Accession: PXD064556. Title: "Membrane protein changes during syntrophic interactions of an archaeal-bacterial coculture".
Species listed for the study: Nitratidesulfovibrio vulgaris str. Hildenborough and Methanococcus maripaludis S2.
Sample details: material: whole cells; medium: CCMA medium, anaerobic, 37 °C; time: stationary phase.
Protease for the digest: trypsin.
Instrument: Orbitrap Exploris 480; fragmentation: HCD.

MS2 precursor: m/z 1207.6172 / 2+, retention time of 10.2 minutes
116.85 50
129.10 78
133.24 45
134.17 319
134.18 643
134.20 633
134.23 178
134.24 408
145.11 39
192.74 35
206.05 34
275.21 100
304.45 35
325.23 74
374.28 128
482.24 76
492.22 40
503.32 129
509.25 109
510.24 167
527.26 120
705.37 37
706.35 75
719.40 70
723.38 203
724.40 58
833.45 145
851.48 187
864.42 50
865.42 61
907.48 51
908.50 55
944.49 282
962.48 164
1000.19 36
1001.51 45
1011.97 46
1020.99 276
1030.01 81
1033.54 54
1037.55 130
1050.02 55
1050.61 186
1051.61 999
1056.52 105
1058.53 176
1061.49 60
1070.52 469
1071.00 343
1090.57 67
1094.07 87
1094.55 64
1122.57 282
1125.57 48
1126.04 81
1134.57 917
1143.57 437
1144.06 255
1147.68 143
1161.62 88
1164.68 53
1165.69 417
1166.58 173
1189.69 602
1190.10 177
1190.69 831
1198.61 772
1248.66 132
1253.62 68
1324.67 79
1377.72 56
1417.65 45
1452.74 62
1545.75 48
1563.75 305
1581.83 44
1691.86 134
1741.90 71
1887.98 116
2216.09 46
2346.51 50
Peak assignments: 275.21 y2; 374.28 y3; 503.32 y4; 719.40 y6; 833.45 y7; 962.48 y8; 1090.57 y9; 1161.62 y10; 1248.66 y11; 1563.75 y14; 1691.86 y15; 1887.98 y17; 944.49 y17(2+); 1001.51 y18(2+); 1030.01 y19(2+); 1058.53 y20(2+); 1094.07 y21(2+); 1122.57 y22(2+); 527.26 b7; 723.38 b9; 851.48 b10; 908.50 b11; 1037.55 b12; 1166.58 b13; 1253.62 b14; 1324.67 b15; 1452.74 b16; 1581.83 b17; 1020.99 b21(2+); 1070.52 b22(2+); 1134.57 b23(2+); 129.10 y1-H2O; 1545.75 y14-H2O; 1050.02 y20-NH3(2+); 509.25 b7-H2O; 510.24 b7-NH3; 705.37 b9-H2O; 706.35 b9-NH3; 1011.97 b21-H2O(2+); 1125.57 b23-H2O(2+); 1126.04 b23-NH3(2+); 1198.61 p-H2O(2+); 325.23 int PVK
Suggested sequence: GLGAGGNPVKGEESAKENSEEVKK, very high
Modifications: none
Formula: C100H168N30O39
Precursor mass error: +4.7 ppm
Matched intensity: 47%
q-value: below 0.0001
Source protein: Cell division protein FtsZ (ftsZ, Q6LXB6)
Protein's organism: Methanococcus maripaludis
Residues whose order the peaks leave open: G1-L2, P8-V9, S19-E20